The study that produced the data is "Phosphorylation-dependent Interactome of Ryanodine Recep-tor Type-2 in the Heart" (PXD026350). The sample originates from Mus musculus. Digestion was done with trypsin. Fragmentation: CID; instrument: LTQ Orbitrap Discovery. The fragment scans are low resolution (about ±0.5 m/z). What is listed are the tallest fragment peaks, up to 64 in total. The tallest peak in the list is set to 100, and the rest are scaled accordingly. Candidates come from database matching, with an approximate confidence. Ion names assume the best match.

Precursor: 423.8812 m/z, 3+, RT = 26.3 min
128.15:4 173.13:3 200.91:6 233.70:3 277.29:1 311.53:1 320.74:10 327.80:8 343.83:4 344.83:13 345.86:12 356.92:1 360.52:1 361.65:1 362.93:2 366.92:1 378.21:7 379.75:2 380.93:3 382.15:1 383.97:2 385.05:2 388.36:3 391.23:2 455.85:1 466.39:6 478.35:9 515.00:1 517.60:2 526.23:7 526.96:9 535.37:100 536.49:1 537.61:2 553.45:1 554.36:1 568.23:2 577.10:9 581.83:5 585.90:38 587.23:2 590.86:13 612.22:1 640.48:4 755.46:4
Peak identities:
466.39	y3 +PH[Carbamidomethyl]R
233.70	y3++
640.48	y5 +SS
320.74	y5++
755.46	y6 +D
378.21	y6++
478.35	y8++ +SL
535.37	y9++ +N
585.90	y10++ +T
577.10	y10-H2O++
173.13	a2
Assignment: VTNSLDSSPH[Carbamidomethyl]R
Estimated probability: 70%
Other possibilities: nothing close